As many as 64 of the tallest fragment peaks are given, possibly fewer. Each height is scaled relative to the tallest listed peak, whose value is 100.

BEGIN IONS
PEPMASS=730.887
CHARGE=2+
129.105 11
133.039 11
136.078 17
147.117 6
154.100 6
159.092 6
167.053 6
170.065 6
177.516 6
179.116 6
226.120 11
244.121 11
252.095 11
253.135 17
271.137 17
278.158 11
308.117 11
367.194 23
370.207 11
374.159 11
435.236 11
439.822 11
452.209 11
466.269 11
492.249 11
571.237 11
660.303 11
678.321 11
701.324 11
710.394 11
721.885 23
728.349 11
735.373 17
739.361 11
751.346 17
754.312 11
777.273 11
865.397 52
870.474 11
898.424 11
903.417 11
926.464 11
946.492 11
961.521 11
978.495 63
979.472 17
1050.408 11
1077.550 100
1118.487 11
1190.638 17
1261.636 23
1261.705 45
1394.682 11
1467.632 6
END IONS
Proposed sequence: QAAIVLNC[+57.0215]VGPYR (prob. 99%)
Mods: carbamidomethylation on C8 | Theoretical neutral mass: 1459.7606 Da | Backbone bonds with an ion: 7 of 12 | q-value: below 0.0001 | Measured neutral mass: 1459.759 Da | Order not fixed by the main ion series: Q1-A3, C8-V9, P11-R13
Fragment assignments:
- 1077.550: y9
- 978.495: y8
- 865.397: y7
- 721.885: prec-H2O²⁺
- 367.194: b4-NH3
- 271.137: b3
- 136.078: imm. Y
- 751.346: y6
- 1190.638: y10
- 435.236: y3
- 466.269: b5-NH3
- 492.249: y4

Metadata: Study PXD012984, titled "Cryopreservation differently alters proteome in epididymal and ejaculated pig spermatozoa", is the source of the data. Source organism: Sus scrofa domesticus. The sample: material: spermatozoa. Proteins were digested with trypsin. Instrument for these spectra: TripleTOF 5600.